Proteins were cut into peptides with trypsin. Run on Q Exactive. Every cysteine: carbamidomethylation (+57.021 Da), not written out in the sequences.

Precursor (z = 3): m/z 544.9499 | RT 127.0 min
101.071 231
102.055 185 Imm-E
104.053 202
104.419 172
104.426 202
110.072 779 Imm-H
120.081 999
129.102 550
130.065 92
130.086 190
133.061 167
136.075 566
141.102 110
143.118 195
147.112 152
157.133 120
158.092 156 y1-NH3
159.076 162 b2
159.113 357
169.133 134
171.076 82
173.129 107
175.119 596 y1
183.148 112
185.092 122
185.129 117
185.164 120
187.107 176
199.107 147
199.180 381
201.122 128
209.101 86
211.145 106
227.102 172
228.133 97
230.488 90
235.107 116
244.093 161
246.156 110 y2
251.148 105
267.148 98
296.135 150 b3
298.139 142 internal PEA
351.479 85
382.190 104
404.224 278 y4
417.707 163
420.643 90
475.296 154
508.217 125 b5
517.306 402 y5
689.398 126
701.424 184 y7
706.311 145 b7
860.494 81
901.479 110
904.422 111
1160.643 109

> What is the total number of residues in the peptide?
It has 16 residues.

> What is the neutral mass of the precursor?
First m/z − 1.00728, then × 3: 1631.828 Da.

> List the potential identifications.
#1 SAHPDPTPEAILASAR - very high

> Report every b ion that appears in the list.
b2, b3, b5 and b7.

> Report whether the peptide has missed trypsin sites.
The peptide contains none.

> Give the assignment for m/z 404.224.
Assignment for m/z 404.224: y4, i.e. the last 4 residues (ASAR), charge 1+.